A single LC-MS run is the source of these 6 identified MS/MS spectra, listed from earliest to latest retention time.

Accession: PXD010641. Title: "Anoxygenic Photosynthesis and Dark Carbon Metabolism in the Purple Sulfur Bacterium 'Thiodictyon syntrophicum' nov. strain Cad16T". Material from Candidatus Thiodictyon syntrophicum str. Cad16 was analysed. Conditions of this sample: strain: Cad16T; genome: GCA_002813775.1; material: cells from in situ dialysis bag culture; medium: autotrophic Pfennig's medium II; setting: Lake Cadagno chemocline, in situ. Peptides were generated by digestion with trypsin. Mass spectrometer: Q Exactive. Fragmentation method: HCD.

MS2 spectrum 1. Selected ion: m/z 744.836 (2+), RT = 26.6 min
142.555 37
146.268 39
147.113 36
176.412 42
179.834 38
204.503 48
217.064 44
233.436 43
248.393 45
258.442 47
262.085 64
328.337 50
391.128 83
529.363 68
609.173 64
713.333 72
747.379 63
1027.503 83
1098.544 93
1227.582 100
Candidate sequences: {"M[+15.9949]NEADLTHEGLDK": 0.90}
Matched intensity: 40%
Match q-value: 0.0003
Protein match: Photosynthetic reaction center subunit H (THSYN_31405, A0A2K8UJT6)
Position in protein: 116-128
Residues the ladder does not order: M1-N2, D5-D12
Assigned peaks: y1 at 147.11 | b2 at 262.09 | b3 at 391.13 | y9 at 1027.50 | y10 at 1098.54 | y11 at 1227.58

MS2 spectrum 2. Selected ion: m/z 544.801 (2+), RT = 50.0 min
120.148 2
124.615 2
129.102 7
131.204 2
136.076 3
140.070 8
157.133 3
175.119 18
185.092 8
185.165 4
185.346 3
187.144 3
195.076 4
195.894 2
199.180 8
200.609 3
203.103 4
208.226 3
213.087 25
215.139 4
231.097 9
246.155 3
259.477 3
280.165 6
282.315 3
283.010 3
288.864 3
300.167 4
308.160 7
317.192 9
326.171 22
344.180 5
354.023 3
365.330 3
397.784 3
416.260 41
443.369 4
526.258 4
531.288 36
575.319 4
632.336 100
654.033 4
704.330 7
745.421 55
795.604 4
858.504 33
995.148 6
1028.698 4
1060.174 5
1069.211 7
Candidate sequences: {"ETLLTDVAAR": 0.99}
Matched intensity: 73%
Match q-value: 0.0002
Protein match: Periplasmic chaperone PpiD (THSYN_17745, A0A2K8UAK7)
Position in protein: 95-104
Residues the ladder does not order: E1-T2
Assigned peaks: y1 at 175.12 | int. TL-CO at 187.14 | a2 at 203.10 | b2-H2O at 213.09 | int. TL at 215.14 | b2 at 231.10 | y2 at 246.16 | y3-NH3 at 300.17 | y6-NH3(2+) at 308.16 | y3 at 317.19 | b3-H2O at 326.17 | b3 at 344.18 | y4 at 416.26 | y5 at 531.29 | y6 at 632.34 | y7 at 745.42 | y8 at 858.50

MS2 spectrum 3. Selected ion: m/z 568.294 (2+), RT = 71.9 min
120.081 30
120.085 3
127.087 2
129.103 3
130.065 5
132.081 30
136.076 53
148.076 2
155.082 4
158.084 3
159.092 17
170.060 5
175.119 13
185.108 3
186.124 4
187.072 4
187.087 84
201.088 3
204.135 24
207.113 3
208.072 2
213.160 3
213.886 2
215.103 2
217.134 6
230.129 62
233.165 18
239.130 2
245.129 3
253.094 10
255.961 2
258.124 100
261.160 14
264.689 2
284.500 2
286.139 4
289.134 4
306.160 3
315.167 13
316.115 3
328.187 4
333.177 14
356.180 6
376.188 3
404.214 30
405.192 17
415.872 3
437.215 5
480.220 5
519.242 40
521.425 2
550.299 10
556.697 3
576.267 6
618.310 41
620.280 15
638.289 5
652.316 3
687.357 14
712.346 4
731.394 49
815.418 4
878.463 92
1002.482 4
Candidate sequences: {"AWFLVDAEGK": 0.99}
Matched intensity: 63%
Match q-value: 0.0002
Protein match: Large ribosomal subunit protein uL13 (rplM, A0A2K8UEU0)
Position in protein: 15-24
Residues the ladder does not order: A1-W2, G9-K10
Assigned peaks: imm F at 120.08 | y1-H2O at 129.10 | imm W at 159.09 | y2-H2O at 186.12 | int. DA at 187.07 | int. AE at 201.09 | y2 at 204.14 | int. LV at 213.16 | int. VD at 215.10 | a2 at 230.13 | int. FL-CO at 233.17 | b2 at 258.12 | int. FL at 261.16 | int. VDA at 286.14 | y3-H2O at 315.17 | int. DAE at 316.12 | int. LVD at 328.19 | y3 at 333.18 | y4 at 404.21 | b3 at 405.19 | y5 at 519.24 | y6 at 618.31 | y7 at 731.39 | y8 at 878.46

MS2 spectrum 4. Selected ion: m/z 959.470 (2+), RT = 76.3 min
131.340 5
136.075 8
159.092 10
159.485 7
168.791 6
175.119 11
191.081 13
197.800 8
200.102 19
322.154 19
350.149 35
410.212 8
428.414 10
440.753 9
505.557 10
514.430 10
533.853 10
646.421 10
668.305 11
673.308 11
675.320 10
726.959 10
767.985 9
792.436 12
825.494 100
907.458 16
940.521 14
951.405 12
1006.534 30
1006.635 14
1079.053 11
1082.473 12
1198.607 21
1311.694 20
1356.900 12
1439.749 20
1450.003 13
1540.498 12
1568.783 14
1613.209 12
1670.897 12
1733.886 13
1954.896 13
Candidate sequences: {"YWEGALEEDPALQAAVR": 0.90}
Matched intensity: 46%
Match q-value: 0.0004
Protein match: Uncharacterized protein (THSYN_02140, A0A2K8UHM6)
Position in protein: 87-103
Residues the ladder does not order: Y1-W2, G4-A5, P10-V16
Assigned peaks: imm Y at 136.08 | imm W at 159.09 | y1 at 175.12 | int. QA at 200.10 | a2 at 322.15 | b2 at 350.15 | y8 at 825.49 | y9 at 940.52 | y11 at 1198.61 | y12 at 1311.69 | y14 at 1439.75 | y15 at 1568.78

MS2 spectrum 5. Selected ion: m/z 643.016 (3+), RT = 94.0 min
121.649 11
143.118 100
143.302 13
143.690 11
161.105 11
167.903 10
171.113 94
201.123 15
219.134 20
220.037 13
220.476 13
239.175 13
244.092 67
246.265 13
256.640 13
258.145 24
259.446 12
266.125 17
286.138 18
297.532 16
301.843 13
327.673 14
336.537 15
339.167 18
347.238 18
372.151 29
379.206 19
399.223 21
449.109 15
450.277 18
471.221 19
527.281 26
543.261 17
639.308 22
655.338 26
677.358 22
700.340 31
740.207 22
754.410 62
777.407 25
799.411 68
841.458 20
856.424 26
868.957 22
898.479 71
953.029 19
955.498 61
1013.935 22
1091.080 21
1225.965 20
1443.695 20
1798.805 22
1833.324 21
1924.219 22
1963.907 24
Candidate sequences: {"LGLDQQVVSYLHQAVGLS": 0.90}
Matched intensity: 40%
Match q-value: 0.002
Protein match: Protein YebE (THSYN_12615, A0A2K8U8I3)
Position in protein: 293-310
Residues the ladder does not order: L1-G2, L3-D4, V8-H12, Q13-G16, L17-S18
Assigned peaks: a2 at 143.12 | b2 at 171.11 | y2-H2O at 201.12 | y2 at 219.13 | y3-H2O at 258.15 | int. GLD at 286.14 | int. DQQ at 372.15 | int. LHQ at 379.21 | b4 at 399.22 | int. DQQV at 471.22 | b5 at 527.28 | b6 at 655.34 | b12(2+) at 677.36 | b7 at 754.41 | y17-H2O(2+) at 898.48

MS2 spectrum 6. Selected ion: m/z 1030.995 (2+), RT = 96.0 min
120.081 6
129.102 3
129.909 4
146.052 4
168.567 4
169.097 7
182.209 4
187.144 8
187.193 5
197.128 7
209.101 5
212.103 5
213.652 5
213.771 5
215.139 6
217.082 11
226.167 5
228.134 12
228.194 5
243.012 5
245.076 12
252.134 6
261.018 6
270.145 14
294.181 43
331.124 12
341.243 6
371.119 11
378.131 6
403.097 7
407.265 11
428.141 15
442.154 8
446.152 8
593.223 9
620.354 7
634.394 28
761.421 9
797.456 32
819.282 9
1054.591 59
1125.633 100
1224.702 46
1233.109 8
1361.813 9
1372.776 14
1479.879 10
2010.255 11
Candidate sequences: {"DESGADDFVAGSLYGGLIFK": 0.90}
Matched intensity: 65%
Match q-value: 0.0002
Protein match: Uncharacterized protein (THSYN_22040, A0A2K8UCR3)
Position in protein: 132-151
Residues the ladder does not order: D1-E2, S3-F8, G11-L13, G15-L17, F19-K20
Assigned peaks: imm F at 120.08 | y1-H2O at 129.10 | a2 at 217.08 | int. VAG at 228.13 | b2 at 245.08 | y2 at 294.18 | int. SGAD at 331.12 | b4-H2O at 371.12 | int. DDF at 378.13 | y3 at 407.27 | b5-H2O at 442.15 | y6 at 634.39 | y7 at 797.46 | b8-H2O at 819.28 | y10 at 1054.59 | y11 at 1125.63 | y12 at 1224.70